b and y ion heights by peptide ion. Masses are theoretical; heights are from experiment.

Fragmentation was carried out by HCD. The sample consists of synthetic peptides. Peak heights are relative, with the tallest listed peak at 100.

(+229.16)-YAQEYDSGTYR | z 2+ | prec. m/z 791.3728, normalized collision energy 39
175.12	40	y1
338.18	8	y2
393.23	35	b1
464.27	20	b2
583.28	100	y5
592.33	18	b3
698.31	7	y6
721.37	31	b4
861.37	15	y7
884.44	8	b5
990.42	8	y8
999.46	31	b6
1118.47	9	y9
1189.51	21	y10

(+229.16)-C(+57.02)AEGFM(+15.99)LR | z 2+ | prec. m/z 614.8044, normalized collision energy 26
175.12	100	y1
288.20	15	y2
390.20	57	b1
435.24	5	y3
461.24	23	b2
590.28	94	b3
639.33	48	y5
647.30	41	b4
768.37	20	y6
794.37	73	b5
839.41	28	y7
941.41	59	b6
1054.49	23	b7

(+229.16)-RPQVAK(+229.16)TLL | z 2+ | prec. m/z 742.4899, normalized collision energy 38
386.27	100	b1
483.32	2	b2
501.33	8	y7^2
549.86	2	y8^2
569.88	24	b6^2
611.38	11	b3
620.40	38	b7^2
676.94	45	b8^2
703.49	13	y4
710.45	3	b4
774.53	14	y5
781.49	6	b5
873.60	9	y6
1001.66	3	y7
1098.71	75	y8

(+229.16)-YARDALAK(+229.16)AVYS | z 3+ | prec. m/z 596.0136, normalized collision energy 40
106.05	7	y1
269.11	43	y2
310.69	21	b3^2
368.20	100	b4^2
393.23	18	b1
403.72	14	b5^2
460.26	11	b6^2
495.78	14	b7^2
674.41	21	b8^2
697.40	7	y11^2
709.93	29	b9^2
735.40	11	b4
759.46	11	b10^2
796.48	7	y5
806.44	11	b5
867.51	11	y6
919.52	4	b6
980.60	4	y7
990.56	14	b7
1051.63	7	y8

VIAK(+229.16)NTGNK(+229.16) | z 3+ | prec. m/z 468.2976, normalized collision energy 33
213.16	19	b2
376.28	18	y1
457.29	6	b7^2
490.32	20	y2
547.34	52	y3
560.35	28	y6^2
595.87	100	y7^2
648.39	17	y4
652.41	9	y8^2
762.43	11	y5

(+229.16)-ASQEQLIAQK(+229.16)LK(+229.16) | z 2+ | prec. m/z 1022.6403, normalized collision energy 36
301.21	29	b1
376.28	61	y1
489.36	21	y2
645.34	47	b4
773.40	72	b5
778.46	29	b10^2
846.62	25	y3
886.48	77	b6
974.68	54	y4
999.57	58	b7
1045.71	100	y5
1070.60	49	b8
1158.80	62	y6
1271.88	38	y7
1555.92	28	b10
1744.07	23	y11

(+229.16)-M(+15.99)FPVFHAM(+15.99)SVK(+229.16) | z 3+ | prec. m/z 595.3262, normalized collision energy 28
376.28	84	y1
377.21	16	b1
390.73	17	y5^2
459.26	63	y6^2
475.34	21	y2
502.76	100	b6^2
524.27	20	b2
532.79	24	y7^2
538.28	80	b7^2
562.38	56	y3
611.80	37	b8^2
630.85	10	y9^2
655.32	14	b9^2
704.39	14	y10^2
709.41	55	y4
720.40	36	b4
780.45	69	y5
867.46	59	b5
1004.52	16	b6

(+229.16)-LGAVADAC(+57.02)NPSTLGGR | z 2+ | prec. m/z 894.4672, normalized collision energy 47
175.12	44	y1
232.14	8	y2
289.16	16	y3
343.25	58	b1
400.28	90	b2
402.25	19	y4
471.31	100	b3
503.29	10	y5
570.38	54	b4
590.33	5	y6
641.42	19	b5
687.38	29	y7
756.45	84	b6
801.42	5	y8
827.48	20	b7
987.51	4	b8
1032.49	21	y10
1101.56	7	b9

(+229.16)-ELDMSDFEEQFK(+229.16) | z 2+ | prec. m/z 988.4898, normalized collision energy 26
359.21	26	b1
376.28	32	y1
472.30	21	b2
523.34	22	y2
587.32	100	b3
651.40	24	y3
718.36	18	b4
780.45	21	y4
805.40	11	b5
909.49	10	y5
920.42	62	b6
1056.56	58	y6
1067.49	10	b7
1171.58	11	y7
1196.53	21	b8
1258.62	19	y8
1325.58	17	b9
1389.66	61	y9
1453.64	15	b10
1504.68	16	y10
1600.70	12	b11
1617.77	13	y11

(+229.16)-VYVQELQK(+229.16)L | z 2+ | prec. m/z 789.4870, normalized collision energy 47
329.24	100	b1
489.36	17	y2
492.30	65	b2
591.37	25	b3
617.42	10	y3
719.43	18	b4
730.50	5	y4
848.47	16	b5
859.55	3	y5
961.56	3	b6
987.60	2	y6
1089.61	1	b7

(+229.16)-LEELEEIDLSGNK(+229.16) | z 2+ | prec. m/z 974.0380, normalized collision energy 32
343.25	41	b1
376.28	29	y1
472.30	44	b2
490.32	15	y2
547.34	36	y3
601.34	59	b3
634.37	52	y4
714.42	39	b4
747.46	100	y5
843.47	50	b5
862.48	53	y6
972.51	65	b6
975.57	33	y7
1085.59	36	b7
1104.61	35	y8
1200.62	95	b8
1233.65	33	y9
1313.70	24	b9
1346.74	29	y10
1400.74	15	b10
1457.76	8	b11
1475.78	20	y11
1571.80	9	b12
1604.82	23	y12

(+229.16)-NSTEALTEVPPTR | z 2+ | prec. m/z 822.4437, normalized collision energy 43
175.12	59	y1
276.17	6	y2
344.21	42	b1
373.22	14	y3
431.25	25	b2
470.27	100	y4
532.29	20	b3
569.34	45	y5
661.34	65	b4
698.38	5	y6
732.37	73	b5
799.43	10	y7
845.46	35	b6
912.51	7	y8
946.50	19	b7
983.55	15	y9
1075.55	19	b8
1112.59	6	y10
1174.62	4	b9
1213.64	5	y11
1300.67	5	y12

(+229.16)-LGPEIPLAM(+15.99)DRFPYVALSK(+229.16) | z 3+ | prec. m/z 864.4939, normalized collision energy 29
343.25	80	b1
376.28	34	y1
400.28	41	b2
463.31	29	y2
503.81	5	y7^2
576.39	20	y3
626.37	48	b4
647.43	29	y4
655.40	100	y9^2
712.91	16	y10^2
719.90	21	b11^2
739.46	74	b5
746.50	17	y5
786.43	4	y11^2
793.43	14	b12^2
909.56	7	y6
923.49	4	b14^2
927.01	46	y14^2
949.59	15	b7
973.03	5	b15^2
983.56	22	y15^2
1006.61	54	y7
1008.54	11	b16^2
1020.63	8	b8
1065.09	33	b17^2
1096.60	33	y17^2
1108.60	9	b18^2
1125.11	72	y18^2
1153.68	28	y8
1167.66	5	b9
1282.69	15	b10
1309.78	5	y9